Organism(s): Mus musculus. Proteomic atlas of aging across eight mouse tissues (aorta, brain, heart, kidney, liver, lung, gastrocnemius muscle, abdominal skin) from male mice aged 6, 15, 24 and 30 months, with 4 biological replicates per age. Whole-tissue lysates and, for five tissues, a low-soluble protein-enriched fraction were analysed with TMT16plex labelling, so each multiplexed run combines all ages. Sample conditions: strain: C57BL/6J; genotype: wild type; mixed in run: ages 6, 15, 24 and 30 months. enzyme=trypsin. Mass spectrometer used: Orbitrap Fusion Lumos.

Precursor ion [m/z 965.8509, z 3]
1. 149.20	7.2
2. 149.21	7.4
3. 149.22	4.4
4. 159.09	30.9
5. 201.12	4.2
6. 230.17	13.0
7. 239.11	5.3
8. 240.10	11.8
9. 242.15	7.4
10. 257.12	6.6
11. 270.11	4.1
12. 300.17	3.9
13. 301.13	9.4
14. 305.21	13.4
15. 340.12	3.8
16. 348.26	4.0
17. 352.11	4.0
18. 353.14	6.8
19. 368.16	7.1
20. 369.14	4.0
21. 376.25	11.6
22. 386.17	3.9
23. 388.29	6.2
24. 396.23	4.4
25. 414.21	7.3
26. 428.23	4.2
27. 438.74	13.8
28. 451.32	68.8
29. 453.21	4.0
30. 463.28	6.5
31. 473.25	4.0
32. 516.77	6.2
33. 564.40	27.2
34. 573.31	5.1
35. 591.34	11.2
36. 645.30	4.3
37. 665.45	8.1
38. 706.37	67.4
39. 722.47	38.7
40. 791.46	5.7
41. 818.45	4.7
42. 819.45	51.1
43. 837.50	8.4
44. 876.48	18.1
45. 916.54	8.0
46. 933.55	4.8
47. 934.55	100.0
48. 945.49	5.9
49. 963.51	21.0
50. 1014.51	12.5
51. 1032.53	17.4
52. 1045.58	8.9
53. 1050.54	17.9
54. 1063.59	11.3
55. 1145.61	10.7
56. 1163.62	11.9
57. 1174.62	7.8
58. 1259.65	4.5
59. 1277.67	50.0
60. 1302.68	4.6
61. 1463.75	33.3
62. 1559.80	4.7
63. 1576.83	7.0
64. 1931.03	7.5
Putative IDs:
1. (tmtpro)-ASQDIGSSLNWLQQEPDGTIK(tmtpro) (prob. 99%)
Mods: a TMTpro tag on the N-terminus and a TMTpro tag on K21; Elemental formula: C114[13C]14H205N29[15N]4O42; Calculated monoisotopic mass: 2894.5271 Da; Precursor mass error: +1.3 ppm; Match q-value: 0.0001; Neutral mass: 2894.531 Da; Residues whose order the peaks leave open: none
Labelled peaks: 159.09 (imm(W)) | 201.12 (internal SL) | 242.15 (internal LQ) | 257.12 (internal QQ) | 270.11 (internal PDG) | 300.17 (internal WL) | 301.13 (internal NW) | 305.21 (cleaved tag) | 348.26 (a1) | 368.16 (internal QQE-H2O) | 376.25 (b1) | 386.17 (internal QQE) | 414.21 (internal LNW) | 428.23 (internal WLQ) | 451.32 (y1) | 463.28 (b2) | 564.40 (y2) | 591.34 (b3) | 665.45 (y3) | 706.37 (b4) | 722.47 (y4) | 819.45 (b5) | 837.50 (y5) | 876.48 (b6) | 916.54 (y6-H2O) | 934.55 (y6) | 945.49 (b7-H2O) | 963.51 (b7) | 1032.53 (b8-H2O) | 1045.58 (y7-H2O) | 1050.54 (b8) | 1063.59 (y7) | 1145.61 (b9-H2O) | 1163.62 (b9) | 1174.62 (y8-NH3) | 1259.65 (b10-H2O) | 1277.67 (b10) | 1302.68 (y9-NH3) | 1463.75 (b11) | 1559.80 (b12-NH3) | 1576.83 (b12)